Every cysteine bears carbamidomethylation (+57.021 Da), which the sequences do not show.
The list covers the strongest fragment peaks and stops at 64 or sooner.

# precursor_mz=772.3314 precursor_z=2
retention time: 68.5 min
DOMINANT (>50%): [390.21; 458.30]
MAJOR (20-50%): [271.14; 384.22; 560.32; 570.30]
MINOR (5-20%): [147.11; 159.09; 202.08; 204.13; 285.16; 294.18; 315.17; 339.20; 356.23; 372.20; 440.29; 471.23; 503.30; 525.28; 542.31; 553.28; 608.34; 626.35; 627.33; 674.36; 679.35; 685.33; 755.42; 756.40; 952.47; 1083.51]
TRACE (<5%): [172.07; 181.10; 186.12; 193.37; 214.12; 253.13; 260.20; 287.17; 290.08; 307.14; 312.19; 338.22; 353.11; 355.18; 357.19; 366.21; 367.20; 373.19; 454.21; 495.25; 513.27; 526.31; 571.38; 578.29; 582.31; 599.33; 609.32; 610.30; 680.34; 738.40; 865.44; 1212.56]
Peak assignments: y1 (147.11) | y2 (307.14) | y5 (578.29) | y6 (679.35) | y8 (865.44) | y9 (952.47) | y10 (1083.51) | y11 (1212.56) | b2 (172.07)
Possible peptides: {"GNCEMSSVTGTLCK": 0.90}
Modifications: only the fixed ones
Calculated monoisotopic mass: 1542.6476 Da
Explained intensity: 8%
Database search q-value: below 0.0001
From protein: CD302 antigen (Cd302, Q5FVR3)
Location: 138-151

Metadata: Sample species: Rattus norvegicus. Recorded for this sample: strain: Sprague-Dawley; material: liver; treatment: disulfiram; dose: 100 mg/kg body weight; medium: standard diet; time: 12 weeks. Proteins were cut into peptides with trypsin. The peptide ions were fragmented by HCD; the mass spectrometer was Q Exactive.